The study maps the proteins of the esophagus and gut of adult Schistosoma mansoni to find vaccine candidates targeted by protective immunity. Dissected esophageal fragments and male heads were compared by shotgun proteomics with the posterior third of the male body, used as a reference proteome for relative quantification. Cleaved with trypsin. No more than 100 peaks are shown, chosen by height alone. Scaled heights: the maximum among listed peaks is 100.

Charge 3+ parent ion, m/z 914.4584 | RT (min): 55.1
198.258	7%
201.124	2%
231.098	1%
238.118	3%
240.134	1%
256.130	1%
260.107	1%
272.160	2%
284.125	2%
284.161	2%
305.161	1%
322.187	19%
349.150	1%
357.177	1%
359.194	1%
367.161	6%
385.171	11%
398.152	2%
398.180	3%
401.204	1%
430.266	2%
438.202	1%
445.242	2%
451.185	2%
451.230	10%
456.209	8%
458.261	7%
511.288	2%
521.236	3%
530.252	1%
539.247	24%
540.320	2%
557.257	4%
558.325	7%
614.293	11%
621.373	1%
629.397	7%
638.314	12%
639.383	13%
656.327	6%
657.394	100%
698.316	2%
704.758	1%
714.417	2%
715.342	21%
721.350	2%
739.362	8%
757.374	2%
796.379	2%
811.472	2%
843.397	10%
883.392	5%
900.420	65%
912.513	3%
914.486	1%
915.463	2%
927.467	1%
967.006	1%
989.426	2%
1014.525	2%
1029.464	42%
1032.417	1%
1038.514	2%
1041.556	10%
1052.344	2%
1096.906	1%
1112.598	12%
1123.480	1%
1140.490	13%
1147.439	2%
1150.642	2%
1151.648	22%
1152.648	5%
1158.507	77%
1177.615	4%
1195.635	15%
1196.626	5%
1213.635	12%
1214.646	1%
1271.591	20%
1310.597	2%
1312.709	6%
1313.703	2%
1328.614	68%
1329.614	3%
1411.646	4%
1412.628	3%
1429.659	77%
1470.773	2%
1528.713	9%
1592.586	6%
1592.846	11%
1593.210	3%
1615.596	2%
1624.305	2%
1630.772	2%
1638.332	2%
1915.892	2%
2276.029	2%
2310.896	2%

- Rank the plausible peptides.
  KATGSLVPGTEATVTGIEEGQTYEFR
P(correct): 0.99

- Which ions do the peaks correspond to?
  int. SL = 201.12, int. TE = 231.10, int. PGT-H2O = 238.12, int. PGT = 256.13, int. ATV = 272.16, b3-NH3 = 284.16, y2-NH3 = 305.16, y2 = 322.19, int. TGSL = 359.19, int. PGTE = 385.17, int. EATV = 401.20, b5 = 445.24, y3 = 451.23, int. PGTEA = 456.21, b6-H2O = 540.32, int. PGTEAT = 557.26, b6 = 558.33, y4 = 614.29, a7 = 629.40, b7-H2O = 639.38, b7 = 657.39, y5-NH3 = 698.32, y5 = 715.34, b9 = 811.47, y6 = 843.40, y7-NH3 = 883.39, y7 = 900.42, b10 = 912.51, y8 = 1029.46, b11 = 1041.56, b12 = 1112.60, y9-H2O = 1140.49, y9 = 1158.51, b13-H2O = 1195.64, b13 = 1213.64, b13 13C = 1214.65, y10 = 1271.59, y11-H2O = 1310.60, b14 = 1312.71, b14 13C = 1313.70, y11 = 1328.61, y11 13C = 1329.61, y12-H2O = 1411.65, y12-NH3 = 1412.63, y12 = 1429.66, b16 = 1470.77

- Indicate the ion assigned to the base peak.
  Assignment for m/z 657.394: b7, i.e. the first 7 residues (KATGSLV), charge 1+.